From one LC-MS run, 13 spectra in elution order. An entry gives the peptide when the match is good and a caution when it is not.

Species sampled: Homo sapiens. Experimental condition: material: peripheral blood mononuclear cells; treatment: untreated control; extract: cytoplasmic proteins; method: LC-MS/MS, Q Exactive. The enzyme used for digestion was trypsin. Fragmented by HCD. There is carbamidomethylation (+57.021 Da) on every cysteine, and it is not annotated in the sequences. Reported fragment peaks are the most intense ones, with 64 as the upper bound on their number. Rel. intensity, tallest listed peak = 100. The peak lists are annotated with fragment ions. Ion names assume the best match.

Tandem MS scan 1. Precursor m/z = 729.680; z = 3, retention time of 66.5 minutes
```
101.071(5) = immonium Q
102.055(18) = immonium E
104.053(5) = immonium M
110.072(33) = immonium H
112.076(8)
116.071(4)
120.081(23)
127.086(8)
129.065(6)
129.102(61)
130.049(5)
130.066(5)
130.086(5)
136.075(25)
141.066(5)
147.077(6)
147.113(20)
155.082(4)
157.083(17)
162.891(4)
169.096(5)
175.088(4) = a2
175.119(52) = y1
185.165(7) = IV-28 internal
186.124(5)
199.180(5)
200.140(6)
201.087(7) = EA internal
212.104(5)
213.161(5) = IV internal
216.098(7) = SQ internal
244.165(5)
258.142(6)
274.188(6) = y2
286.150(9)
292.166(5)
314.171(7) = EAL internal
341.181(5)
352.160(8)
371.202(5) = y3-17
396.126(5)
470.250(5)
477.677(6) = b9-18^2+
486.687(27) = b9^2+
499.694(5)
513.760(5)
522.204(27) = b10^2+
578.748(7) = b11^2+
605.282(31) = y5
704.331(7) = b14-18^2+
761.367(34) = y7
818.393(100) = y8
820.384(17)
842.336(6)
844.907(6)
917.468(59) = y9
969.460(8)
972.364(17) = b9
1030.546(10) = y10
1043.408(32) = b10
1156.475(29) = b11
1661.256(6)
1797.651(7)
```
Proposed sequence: AMAHCGSQEALIVGGVGCNVR picked at isotope +1 (90%)

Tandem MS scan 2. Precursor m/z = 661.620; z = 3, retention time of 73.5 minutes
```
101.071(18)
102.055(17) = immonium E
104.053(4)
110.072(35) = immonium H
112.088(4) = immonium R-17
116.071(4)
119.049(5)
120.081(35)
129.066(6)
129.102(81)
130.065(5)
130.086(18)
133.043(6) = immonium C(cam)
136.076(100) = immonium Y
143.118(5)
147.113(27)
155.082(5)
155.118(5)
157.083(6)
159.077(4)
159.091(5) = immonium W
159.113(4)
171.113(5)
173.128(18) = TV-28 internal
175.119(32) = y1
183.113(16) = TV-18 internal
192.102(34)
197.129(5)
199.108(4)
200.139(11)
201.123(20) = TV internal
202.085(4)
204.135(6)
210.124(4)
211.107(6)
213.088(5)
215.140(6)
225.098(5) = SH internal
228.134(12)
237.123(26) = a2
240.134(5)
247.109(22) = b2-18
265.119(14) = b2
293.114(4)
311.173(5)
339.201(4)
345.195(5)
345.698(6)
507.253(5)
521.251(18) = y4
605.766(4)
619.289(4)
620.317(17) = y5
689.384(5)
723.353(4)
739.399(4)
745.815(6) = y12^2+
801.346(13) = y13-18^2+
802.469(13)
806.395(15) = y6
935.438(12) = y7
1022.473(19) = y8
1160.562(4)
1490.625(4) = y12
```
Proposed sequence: YTVQ[Deamidated]DESHSEWVSCVR (70%) / YTVQDESHSEWVSCVR picked at isotope +1 (15%)

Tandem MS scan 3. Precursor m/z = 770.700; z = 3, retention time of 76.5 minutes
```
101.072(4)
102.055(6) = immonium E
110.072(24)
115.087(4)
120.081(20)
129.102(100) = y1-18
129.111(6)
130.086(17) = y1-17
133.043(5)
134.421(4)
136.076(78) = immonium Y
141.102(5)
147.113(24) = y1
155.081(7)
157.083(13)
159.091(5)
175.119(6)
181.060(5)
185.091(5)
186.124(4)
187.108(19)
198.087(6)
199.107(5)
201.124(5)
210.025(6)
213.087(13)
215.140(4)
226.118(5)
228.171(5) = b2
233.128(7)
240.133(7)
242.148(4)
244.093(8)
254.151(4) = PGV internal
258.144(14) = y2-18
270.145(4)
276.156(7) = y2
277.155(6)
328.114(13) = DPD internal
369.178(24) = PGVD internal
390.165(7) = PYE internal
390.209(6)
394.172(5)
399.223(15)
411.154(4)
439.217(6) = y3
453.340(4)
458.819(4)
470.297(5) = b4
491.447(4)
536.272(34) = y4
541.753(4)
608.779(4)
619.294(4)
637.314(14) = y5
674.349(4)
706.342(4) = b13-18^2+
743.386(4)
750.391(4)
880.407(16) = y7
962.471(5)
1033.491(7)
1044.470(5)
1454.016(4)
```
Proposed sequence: VKIEPGVDPDDTYNETPYEK picked at isotope +1 (90%)

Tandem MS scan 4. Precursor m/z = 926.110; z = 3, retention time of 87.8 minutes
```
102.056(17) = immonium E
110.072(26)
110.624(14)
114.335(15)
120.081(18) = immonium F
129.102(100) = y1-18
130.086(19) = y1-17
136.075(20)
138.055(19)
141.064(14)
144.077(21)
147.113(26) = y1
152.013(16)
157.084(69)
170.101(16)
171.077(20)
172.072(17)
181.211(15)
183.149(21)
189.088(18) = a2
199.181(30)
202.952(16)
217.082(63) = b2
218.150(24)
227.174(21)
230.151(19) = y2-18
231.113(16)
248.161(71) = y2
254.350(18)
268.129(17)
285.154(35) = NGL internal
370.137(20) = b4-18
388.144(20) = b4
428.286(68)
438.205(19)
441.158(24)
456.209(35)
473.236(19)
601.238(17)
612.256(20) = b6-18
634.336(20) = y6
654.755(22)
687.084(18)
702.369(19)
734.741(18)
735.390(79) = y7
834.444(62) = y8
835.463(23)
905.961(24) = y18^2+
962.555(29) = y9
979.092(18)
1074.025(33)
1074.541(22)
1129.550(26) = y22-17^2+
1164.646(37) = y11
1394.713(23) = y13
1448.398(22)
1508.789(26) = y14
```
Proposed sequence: SENGLEFTSSGSANTETTKVTGSLETK picked at isotope +1 (85%) / anything else (15%)

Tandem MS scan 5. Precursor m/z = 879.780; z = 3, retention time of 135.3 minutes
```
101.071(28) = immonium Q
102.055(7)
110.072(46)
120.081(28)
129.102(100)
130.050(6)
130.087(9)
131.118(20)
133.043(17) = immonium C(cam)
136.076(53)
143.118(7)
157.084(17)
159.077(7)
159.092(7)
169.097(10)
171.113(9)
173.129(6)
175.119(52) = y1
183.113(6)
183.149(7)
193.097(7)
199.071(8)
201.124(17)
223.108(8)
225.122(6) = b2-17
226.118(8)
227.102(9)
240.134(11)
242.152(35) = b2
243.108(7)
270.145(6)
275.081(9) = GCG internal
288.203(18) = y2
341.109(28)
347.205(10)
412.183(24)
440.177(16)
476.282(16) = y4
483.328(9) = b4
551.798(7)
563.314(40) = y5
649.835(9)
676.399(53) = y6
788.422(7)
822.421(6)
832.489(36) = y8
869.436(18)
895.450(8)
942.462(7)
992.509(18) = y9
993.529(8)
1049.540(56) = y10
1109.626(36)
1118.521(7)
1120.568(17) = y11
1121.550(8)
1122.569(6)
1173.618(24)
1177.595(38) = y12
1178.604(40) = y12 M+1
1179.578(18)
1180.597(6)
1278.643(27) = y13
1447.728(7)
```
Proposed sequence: IQKLSLQNCCLTGAGCGVLSSTLR picked at isotope +1 (55%) / IQKLSLQN[Deamidated]CCLTGAGCGVLSSTLR (20%) / IQKLSLQ[Deamidated]NCCLTGAGCGVLSSTLR (15%)

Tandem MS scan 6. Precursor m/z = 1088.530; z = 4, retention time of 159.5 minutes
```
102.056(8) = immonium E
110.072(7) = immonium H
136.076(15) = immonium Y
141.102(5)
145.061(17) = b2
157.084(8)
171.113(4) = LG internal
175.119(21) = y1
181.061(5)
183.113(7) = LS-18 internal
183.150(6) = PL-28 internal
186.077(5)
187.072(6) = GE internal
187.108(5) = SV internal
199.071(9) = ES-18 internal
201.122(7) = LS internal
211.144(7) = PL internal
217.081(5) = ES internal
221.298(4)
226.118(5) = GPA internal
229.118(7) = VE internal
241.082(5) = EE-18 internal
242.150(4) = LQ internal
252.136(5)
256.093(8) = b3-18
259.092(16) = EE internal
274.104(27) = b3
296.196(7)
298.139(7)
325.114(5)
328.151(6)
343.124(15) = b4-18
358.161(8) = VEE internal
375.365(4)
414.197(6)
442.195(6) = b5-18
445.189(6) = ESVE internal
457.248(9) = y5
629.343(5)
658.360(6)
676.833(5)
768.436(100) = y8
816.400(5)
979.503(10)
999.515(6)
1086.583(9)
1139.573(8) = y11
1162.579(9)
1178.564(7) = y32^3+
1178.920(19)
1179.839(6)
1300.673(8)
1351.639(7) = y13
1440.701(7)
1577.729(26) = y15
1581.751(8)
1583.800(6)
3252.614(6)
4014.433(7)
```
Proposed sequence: SGESVEEVPLYGNLHYLQTGRLSQDPEPDQQDPTLGGPAR picked at isotope +1 (60%) / anything else (40%)

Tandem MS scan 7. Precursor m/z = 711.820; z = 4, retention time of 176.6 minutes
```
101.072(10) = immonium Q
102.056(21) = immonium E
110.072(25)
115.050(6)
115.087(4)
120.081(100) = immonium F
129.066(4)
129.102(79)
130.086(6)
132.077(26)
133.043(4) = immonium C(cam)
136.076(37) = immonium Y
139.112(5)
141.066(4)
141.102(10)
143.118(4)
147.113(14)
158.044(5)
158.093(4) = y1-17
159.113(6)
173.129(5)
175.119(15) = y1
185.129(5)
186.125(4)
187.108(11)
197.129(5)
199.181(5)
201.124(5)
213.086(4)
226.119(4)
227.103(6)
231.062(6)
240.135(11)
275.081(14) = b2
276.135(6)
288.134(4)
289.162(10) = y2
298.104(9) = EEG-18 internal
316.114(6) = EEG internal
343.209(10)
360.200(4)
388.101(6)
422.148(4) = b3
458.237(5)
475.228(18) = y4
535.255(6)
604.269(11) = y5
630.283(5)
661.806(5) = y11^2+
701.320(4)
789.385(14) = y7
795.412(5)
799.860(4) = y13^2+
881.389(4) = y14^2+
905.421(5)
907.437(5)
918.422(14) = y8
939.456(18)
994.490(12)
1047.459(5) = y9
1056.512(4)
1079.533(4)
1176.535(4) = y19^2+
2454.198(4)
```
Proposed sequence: NCFASVFEKYFQ[Deamidated]FQEEGKEGENR (90%) / NCFASVFEKYFQFQ[Deamidated]EEGKEGENR (5%)

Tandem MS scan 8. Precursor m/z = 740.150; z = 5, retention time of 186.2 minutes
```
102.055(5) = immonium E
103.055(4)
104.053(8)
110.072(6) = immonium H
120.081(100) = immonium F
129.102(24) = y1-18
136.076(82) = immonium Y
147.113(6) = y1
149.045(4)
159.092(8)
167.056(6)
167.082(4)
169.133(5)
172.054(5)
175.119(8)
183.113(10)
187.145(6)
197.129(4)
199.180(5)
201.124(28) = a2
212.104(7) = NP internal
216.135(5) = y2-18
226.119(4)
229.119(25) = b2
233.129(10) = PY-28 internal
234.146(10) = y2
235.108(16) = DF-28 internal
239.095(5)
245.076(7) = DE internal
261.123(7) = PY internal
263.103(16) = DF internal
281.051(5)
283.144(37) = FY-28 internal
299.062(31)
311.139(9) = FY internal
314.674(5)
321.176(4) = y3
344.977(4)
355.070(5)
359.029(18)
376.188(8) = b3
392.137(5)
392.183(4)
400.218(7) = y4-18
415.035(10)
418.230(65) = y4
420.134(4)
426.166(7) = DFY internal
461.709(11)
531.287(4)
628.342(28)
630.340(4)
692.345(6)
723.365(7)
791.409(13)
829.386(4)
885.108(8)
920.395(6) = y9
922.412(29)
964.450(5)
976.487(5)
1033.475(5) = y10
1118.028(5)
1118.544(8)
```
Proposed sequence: IDFYFDENPYFENKVLSKEFHLNESGDPSSK picked at isotope +1 (85%) / anything else (15%)

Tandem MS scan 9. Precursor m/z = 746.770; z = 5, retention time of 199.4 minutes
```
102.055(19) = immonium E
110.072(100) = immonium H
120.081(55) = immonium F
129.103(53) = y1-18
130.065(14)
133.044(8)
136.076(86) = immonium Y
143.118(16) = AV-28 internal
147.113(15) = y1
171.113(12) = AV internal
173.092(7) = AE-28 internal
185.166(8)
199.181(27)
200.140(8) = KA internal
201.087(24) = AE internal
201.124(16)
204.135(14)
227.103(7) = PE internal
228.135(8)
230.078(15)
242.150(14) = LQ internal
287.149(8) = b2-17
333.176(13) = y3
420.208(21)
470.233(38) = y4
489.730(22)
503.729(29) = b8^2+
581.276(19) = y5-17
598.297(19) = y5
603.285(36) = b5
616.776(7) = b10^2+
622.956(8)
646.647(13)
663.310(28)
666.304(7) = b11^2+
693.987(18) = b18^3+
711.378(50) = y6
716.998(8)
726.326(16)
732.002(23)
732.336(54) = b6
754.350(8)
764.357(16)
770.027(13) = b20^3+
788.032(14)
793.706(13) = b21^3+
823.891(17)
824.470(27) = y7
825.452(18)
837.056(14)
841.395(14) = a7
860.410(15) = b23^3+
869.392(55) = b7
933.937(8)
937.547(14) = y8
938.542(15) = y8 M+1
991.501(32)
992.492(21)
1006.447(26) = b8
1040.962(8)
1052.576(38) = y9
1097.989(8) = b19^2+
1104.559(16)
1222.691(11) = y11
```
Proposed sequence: FRPSDEHHPEVKADGYVDN[Deamidated]LAEAVDLLLQHADK (85%) / FRPSDEHHPEVKADGYVDNLAEAVDLLLQHADK picked at isotope +1 (15%)

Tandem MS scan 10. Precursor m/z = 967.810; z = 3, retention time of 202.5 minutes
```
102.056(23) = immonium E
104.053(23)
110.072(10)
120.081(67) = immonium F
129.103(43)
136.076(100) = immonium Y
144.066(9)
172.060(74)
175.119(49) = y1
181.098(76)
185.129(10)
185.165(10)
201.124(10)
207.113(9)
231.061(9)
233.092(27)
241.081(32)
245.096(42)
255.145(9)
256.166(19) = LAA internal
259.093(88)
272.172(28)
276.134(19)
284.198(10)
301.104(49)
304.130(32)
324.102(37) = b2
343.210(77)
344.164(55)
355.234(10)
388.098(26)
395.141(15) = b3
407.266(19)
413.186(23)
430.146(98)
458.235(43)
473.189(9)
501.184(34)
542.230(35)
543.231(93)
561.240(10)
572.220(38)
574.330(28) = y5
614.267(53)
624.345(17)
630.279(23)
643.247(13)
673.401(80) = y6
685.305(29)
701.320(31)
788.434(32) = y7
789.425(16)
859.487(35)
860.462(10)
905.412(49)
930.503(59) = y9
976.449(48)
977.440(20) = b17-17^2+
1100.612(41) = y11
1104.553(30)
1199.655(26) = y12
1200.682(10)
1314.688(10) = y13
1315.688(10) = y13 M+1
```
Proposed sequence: YCAQDAFFQVKEVDVGLAADVGTLQR picked at isotope +1 (35%) / YCAQDAFFQ[Deamidated]VKEVDVGLAADVGTLQR (30%) / YCAQ[Deamidated]DAFFQVKEVDVGLAADVGTLQR (25%)

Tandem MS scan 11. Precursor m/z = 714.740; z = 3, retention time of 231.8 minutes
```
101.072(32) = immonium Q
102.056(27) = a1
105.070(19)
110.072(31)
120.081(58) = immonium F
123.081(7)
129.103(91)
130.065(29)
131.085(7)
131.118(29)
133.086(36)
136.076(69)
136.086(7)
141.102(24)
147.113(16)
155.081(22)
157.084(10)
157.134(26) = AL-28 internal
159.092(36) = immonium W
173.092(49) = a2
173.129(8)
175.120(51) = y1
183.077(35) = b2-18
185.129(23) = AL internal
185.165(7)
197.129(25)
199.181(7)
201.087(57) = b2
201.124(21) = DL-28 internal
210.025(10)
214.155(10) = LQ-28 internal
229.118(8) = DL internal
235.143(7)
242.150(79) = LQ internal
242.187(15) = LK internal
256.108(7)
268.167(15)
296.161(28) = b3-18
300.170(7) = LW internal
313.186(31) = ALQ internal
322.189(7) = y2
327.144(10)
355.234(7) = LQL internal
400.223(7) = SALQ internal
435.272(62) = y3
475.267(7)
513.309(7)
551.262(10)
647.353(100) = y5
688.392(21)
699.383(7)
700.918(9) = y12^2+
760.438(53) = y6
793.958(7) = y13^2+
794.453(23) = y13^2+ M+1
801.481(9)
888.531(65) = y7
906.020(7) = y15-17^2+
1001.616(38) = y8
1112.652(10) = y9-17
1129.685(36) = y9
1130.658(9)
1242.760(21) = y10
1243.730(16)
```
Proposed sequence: EALQLWSALQLKIPDLFR picked at isotope +1 (75%) / EALQ[Deamidated]LWSALQLKIPDLFR (15%)

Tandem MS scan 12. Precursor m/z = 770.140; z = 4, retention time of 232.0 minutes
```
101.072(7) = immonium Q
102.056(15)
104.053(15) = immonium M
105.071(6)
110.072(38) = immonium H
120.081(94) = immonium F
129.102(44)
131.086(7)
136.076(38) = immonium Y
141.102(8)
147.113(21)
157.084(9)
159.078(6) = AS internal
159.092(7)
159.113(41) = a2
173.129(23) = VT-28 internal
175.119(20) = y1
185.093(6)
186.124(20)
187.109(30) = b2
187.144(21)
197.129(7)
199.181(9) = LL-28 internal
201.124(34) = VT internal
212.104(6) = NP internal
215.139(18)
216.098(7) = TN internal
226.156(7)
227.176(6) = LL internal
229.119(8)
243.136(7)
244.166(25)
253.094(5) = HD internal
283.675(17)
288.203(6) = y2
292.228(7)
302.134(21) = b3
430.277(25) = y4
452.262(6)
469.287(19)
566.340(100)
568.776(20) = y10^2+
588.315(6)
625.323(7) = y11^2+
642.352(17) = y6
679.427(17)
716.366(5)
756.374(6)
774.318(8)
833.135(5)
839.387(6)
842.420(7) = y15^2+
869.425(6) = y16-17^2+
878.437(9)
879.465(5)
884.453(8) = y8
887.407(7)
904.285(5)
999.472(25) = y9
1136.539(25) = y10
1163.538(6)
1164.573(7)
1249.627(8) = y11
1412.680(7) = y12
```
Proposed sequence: SVDVTNTTFLLMAASIYLHDQNPDAALR picked at isotope +1 (75%) / SVDVTN[Deamidated]TTFLLMAASIYLHDQNPDAALR (15%)

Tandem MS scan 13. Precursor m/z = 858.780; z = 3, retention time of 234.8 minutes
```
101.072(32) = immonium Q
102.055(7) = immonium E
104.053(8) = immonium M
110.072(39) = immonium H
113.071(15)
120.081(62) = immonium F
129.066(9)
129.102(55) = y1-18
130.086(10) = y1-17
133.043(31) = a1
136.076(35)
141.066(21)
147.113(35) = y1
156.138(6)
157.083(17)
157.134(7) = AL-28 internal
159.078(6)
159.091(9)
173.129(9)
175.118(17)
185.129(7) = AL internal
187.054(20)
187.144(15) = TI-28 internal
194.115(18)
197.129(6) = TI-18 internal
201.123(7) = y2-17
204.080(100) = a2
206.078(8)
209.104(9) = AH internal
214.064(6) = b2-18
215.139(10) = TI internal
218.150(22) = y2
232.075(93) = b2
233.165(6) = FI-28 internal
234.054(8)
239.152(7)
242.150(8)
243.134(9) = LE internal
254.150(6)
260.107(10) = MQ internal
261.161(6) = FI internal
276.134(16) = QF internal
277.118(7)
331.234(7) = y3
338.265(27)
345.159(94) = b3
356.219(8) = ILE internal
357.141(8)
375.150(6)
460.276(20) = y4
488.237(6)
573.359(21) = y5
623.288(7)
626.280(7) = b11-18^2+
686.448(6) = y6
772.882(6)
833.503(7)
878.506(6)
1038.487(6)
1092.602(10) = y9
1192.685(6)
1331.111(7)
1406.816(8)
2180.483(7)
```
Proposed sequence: CALMEQVAHQTIVMQFILELAK picked at isotope +1 (80%) / anything else (20%)